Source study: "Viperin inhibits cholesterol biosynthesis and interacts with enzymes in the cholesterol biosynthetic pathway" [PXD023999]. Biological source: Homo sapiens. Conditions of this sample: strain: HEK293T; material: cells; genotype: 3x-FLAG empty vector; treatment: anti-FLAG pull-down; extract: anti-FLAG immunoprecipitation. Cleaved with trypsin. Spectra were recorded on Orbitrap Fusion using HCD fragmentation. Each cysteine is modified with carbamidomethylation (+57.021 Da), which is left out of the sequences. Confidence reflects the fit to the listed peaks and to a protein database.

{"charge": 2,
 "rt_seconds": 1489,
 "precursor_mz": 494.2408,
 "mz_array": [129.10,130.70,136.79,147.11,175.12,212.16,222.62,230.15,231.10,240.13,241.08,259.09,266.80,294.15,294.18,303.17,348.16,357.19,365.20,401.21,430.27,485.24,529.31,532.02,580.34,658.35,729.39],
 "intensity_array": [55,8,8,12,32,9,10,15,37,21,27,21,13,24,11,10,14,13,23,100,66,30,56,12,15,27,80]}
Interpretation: EEAEKPER
P(correct): 99%
Calculated mass: 986.4669 Da | Mass error: +0.2 ppm | Matched intensity: 58% | Bond coverage: 5 of 7 | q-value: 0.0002 | Species: Homo sapiens | Measured neutral mass: 986.467 Da | Order taken from the database: P6-E7
Fragment matches: 175.12 y1, 401.21 y3, 529.31 y4, 658.35 y5, 729.39 y6, 365.20 y6(2+), 259.09 b2, 241.08 b2-H2O, 231.10 a2, 485.24 prec-H2O(2+)